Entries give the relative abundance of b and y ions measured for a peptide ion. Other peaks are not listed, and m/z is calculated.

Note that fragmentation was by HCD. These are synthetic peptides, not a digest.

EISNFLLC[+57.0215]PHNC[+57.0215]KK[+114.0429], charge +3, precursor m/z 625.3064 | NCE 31
243.134, 300 "b2"
261.156, 360 "y1"
389.251, 80 "y2"
400.695, 300 "y5++"
449.222, 430 "y6++"
529.237, 470 "y7++"
549.281, 80 "y3"
585.779, 730 "y8++"
642.321, 660 "y9++"
663.324, 200 "y4"
715.855, 460 "y10++"
772.877, 170 "y11++"
800.383, 200 "y5"
816.393, 590 "y12++"
897.436, 1000 "y6"
1057.467, 290 "y7"
1170.551, 250 "y8"
1283.635, 70 "y9"

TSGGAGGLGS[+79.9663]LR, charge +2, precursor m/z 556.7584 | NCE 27
175.119, 190 "y1"
189.087, 520 "b2"
288.203, 190 "y2"
303.130, 210 "b4"
374.167, 230 "b5"
431.188, 50 "b6"
455.201, 70 "y3"
462.719, 200 "y10++"
506.235, 120 "y11++"
512.223, 270 "y4"
625.307, 110 "y5"
682.328, 310 "y6"
739.350, 1000 "y7"
810.387, 210 "y8"
867.408, 250 "y9"
924.430, 710 "y10"
1011.462, 70 "y11"

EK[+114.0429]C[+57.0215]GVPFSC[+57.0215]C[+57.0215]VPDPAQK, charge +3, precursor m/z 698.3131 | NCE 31
147.113, 100 "y1"
275.171, 60 "y2"
328.174, 120 "y6++"
346.208, 40 "y3"
372.188, 120 "b2"
393.184, 30 "b6++"
443.261, 850 "y4"
466.718, 20 "b7++"
510.234, 60 "b8++"
532.218, 40 "b3"
558.288, 70 "y5"
581.255, 20 "y10++"
655.341, 1000 "y6"
688.308, 290 "b5"
703.316, 160 "y12++"
754.409, 150 "y7"
914.440, 170 "y8"
932.429, 60 "b7"
1019.461, 40 "b8"
1074.471, 70 "y9"
1161.503, 80 "y10"

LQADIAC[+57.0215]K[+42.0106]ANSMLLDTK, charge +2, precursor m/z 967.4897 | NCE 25
147.113, 30 "y1"
242.150, 480 "b2"
248.160, 280 "y2"
313.187, 200 "b3"
363.187, 380 "y3"
428.214, 360 "b4"
476.271, 310 "y4"
541.298, 270 "b5"
589.356, 210 "y5"
612.335, 190 "b6"
697.344, 40 "y12++"
720.396, 130 "y6"
772.366, 50 "b7"
807.428, 200 "y7"
846.918, 170 "y15++"
910.948, 110 "y16++"
921.471, 350 "y8"
942.471, 120 "b8"
992.508, 450 "y9"
1013.508, 130 "b9"
1127.551, 50 "b10"
1162.614, 310 "y10"
1322.644, 700 "y11"
1345.624, 50 "b12"
1393.681, 1000 "y12"
1458.708, 50 "b13"
1506.766, 160 "y13"
1571.792, 50 "b14"
1621.792, 180 "y14"
1692.829, 290 "y15"

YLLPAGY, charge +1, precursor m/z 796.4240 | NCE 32
182.081, 50 "y1"
239.103, 80 "y2"
277.155, 260 "b2"
310.140, 120 "y3"
390.239, 20 "b3"
407.193, 1000 "y4"
487.292, 10 "b4"
520.277, 120 "y5"

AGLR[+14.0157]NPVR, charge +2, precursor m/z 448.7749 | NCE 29
129.066, 20 "b2"
175.119, 1000 "y1"
242.150, 20 "b3"
312.185, 110 "b6++"
371.240, 260 "y3"
384.746, 50 "y6++"
413.256, 20 "y7++"
485.283, 410 "y4"
526.310, 390 "b5"
623.362, 50 "b6"
722.431, 760 "b7"

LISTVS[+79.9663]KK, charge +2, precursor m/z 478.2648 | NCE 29
147.113, 70 "y1"
227.175, 700 "b2"
275.208, 70 "y2"
314.207, 60 "b3"
365.181, 30 "y6++"
421.723, 70 "y7++"
442.206, 20 "y3"
642.322, 80 "y5"
729.354, 1000 "y6"
842.438, 110 "y7"